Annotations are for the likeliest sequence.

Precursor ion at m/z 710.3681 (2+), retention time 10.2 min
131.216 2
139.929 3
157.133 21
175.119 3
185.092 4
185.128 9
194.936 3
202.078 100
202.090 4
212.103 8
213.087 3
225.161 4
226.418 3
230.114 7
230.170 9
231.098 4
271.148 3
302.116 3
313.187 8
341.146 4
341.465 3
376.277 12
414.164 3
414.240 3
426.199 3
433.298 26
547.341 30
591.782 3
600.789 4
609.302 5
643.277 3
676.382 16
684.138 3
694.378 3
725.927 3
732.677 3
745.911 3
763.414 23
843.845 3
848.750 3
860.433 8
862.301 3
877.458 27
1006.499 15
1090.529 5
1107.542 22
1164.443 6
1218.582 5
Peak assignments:
y1 +K(+229.16): 376.277
y2 +G: 433.298
y3 +N: 547.341
y4 +E: 676.382
y5 +S: 763.414
y6 +N: 877.458
y7 +E: 1006.499
y8 +T: 1107.542
b2 +AI: 185.128
b3 +Q: 313.187
y6-NH3: 860.433
y8-NH3: 1090.529
y9-NH3: 1218.582
y9-H2O++: 609.302
a2: 157.133
internal QT-H2O: 212.103
internal TE-H2O: 213.087
internal QT: 230.114
internal TE: 231.098
intact tag: 230.170
Possible identities:
1. AIQTENSENGK(+229.16) (firm)
Mods: a TMT 6/10/11-plex tag on K11
Molecular formula: C55[13C]4H99N16[15N]O23
Matched intensity: 58%
Backbone bonds with an ion: 9 of 10
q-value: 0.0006

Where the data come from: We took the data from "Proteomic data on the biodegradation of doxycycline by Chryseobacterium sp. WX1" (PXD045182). Material from Chryseobacterium sp. P567 was analysed. The sample: strain: WX1; material: cells; time: 24 h; medium: doxycycline degradation medium. Proteins were subjected to digestion with trypsin. Mass spectrometer: Orbitrap Exploris 480. Fragmentation method: HCD.